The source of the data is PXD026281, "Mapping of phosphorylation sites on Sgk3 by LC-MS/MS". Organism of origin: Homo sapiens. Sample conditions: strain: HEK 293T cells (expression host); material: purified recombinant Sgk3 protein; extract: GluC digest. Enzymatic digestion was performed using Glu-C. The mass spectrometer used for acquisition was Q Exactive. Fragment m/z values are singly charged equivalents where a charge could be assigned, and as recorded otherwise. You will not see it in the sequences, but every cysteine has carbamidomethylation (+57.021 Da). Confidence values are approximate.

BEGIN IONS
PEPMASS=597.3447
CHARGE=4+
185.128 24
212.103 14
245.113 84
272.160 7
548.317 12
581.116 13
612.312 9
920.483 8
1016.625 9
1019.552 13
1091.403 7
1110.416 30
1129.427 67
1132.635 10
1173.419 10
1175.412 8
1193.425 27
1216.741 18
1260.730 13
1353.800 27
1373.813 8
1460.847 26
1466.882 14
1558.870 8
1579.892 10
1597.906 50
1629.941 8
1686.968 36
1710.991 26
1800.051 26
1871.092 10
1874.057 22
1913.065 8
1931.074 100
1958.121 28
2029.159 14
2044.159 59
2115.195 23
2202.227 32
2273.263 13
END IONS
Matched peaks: b2+ at 185.128, y2+ at 245.113, b3+ at 272.160, y7+ at 920.483, y8+ at 1019.552, y9+ at 1132.635, y10+ at 1260.730, y11+ at 1373.813, y12+ at 1460.847, b14+ at 1466.882, y13-H2O+ at 1579.892, y13+ at 1597.906, b15+ at 1629.941, y14+ at 1710.991, y15+ at 1874.057, y16-H2O+ at 1913.065, y16+ at 1931.074, y17+ at 2044.159, y18+ at 2115.195, y19+ at 2202.227, y20+ at 2273.263
Likeliest peptide: IASALGYLHSIKIVYRDLKPE
Assignment confidence: firm, 99%
Elemental formula: C111H180N28O30; Calculated monoisotopic mass: 2385.3420 Da; Matched intensity: 60%; Source protein: Serine/threonine-protein kinase Sgk3 (SGK3, Q96BR1); Organism: Homo sapiens; Observed mass: 2385.350 Da